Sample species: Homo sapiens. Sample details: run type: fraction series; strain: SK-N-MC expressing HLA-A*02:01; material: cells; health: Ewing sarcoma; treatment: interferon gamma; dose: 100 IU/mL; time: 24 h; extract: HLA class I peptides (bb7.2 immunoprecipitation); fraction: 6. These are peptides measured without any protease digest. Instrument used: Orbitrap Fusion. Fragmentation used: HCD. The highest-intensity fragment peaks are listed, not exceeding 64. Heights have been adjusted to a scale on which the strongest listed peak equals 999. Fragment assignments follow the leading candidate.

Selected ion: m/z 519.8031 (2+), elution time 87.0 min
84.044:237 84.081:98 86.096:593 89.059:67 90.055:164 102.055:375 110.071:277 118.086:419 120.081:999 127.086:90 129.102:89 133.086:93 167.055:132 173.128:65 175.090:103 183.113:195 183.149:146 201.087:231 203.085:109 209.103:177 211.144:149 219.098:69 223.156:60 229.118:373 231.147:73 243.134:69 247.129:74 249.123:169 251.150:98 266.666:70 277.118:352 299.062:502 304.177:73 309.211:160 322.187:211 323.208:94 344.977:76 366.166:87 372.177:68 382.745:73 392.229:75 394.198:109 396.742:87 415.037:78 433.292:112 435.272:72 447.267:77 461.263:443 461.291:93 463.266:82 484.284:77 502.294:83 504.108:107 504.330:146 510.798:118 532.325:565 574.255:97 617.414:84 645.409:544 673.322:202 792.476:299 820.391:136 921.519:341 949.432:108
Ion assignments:
120.081 imm(F)
86.096 imm(L/I)
532.325 b5
645.409 b6
461.263 b8++
118.086 y1
102.055 imm(E)
229.118 y2-H2O
277.118 int. FE
921.519 b8
792.476 b7
110.071 imm(H)
84.044 imm(E-H2O)
322.187 int. LHA
209.103 int. HA
249.123 int. FE-CO
211.144 b2
504.330 a5
183.149 a2
510.798 prec-H2O++
433.292 a4
394.198 y3
251.150 int. LH
323.208 b6++
461.291 b4
396.742 b7++
617.414 a6
247.129 y2
231.147 b4++
435.272 int. LLHA
266.666 b5++
223.156 int. LH-CO
Peptide: PLLHAIFEV
Probability correct: 99%
Also possible: none
Elemental formula: C51H79N11O12
Calculated monoisotopic mass: 1037.5910 Da
Share of listed intensity explained: 68%
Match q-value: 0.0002
Protein: Exportin-T (XPOT, O43592)
Measured neutral mass: 1037.592 Da
Residues the ladder does not order: P1-L2, L3-H4